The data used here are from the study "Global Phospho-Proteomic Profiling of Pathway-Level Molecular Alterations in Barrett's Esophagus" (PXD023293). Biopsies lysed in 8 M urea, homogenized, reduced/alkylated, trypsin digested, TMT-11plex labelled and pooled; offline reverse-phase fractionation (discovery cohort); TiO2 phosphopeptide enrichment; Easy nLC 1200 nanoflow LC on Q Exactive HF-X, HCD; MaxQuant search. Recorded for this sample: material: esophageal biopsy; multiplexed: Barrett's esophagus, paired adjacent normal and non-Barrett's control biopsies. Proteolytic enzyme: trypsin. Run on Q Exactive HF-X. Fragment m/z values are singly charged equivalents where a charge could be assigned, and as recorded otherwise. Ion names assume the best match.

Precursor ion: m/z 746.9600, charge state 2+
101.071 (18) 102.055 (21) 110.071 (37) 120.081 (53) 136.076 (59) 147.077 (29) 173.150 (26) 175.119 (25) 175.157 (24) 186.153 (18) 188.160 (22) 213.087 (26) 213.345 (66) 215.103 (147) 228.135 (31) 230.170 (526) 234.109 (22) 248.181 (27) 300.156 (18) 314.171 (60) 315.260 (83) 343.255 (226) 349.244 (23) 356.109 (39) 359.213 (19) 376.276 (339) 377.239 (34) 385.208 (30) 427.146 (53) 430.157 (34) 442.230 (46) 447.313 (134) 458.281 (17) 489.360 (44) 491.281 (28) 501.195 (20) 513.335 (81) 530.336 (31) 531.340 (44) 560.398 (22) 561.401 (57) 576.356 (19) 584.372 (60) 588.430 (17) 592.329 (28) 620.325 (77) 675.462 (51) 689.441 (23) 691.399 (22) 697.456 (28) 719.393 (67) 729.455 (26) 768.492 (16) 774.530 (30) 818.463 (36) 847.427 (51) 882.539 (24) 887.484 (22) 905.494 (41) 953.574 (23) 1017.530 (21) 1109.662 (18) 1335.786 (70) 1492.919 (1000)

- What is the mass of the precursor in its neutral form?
  Result 1491.905 Da; calc: (m/z − 1.00728) × 2.

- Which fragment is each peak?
  102.055: immonium E
120.081: immonium F
230.170: tag ion
349.244: a1
376.276: y1
377.239: b1
442.230: int NEVV
489.360: y2
491.281: b2
588.430: y3
592.329: a3
620.325: b3
675.462: y4
691.399: a4
719.393: b4
774.530: y5
818.463: b5
887.484: b6-H2O
905.494: b6
1492.919: prec

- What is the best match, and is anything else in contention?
  1. [+229.1629]-FNEVVSVLK[+229.1629]: secure, 99%